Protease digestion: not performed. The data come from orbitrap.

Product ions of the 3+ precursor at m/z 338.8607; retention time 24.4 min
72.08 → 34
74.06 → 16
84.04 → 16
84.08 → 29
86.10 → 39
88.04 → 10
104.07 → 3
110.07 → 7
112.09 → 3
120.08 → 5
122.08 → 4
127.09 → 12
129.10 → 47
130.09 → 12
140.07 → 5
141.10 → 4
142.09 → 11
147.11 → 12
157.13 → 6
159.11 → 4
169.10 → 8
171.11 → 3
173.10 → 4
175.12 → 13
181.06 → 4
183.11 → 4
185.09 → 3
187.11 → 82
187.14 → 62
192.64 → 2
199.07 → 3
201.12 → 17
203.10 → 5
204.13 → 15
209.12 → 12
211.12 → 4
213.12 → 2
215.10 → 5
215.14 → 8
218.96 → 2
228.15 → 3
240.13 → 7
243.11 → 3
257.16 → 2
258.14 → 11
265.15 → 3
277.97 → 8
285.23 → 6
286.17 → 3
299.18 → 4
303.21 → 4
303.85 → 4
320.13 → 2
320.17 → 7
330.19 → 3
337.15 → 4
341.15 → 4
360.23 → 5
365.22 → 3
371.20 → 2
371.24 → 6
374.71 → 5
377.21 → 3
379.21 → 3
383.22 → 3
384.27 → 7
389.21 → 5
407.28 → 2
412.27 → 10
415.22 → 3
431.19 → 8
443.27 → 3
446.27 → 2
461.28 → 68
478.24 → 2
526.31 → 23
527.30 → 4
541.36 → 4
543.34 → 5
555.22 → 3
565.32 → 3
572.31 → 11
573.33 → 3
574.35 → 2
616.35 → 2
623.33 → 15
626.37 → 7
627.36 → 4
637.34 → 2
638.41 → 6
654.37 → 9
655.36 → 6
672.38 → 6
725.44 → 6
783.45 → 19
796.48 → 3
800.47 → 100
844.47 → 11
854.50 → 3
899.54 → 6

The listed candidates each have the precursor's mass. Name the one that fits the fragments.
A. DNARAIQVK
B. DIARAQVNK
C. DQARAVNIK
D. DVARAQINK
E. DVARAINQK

Candidate E.

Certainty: 99%
Fragment matches:
  147.11 y1+
  74.06 y1++
  389.21 y3+
  573.33 y5+
  365.22 y6++
  800.47 y7+
  899.54 y8+
  215.10 b2+
  626.37 b6+
  129.10 y1-H2O+
  130.09 y1-NH3+
  257.16 y2-H2O+
  371.20 y3-H2O+
  783.45 y7-NH3+
  88.04 a1+
  187.11 a2+
  258.14 a3+
  299.18 ARA internal
  412.27 ARAI internal
  72.08 imm(V)
  84.04 imm(Q-NH3)
  84.08 imm(K-NH3)
  86.10 imm(L/I)
  112.09 imm(R-NH3)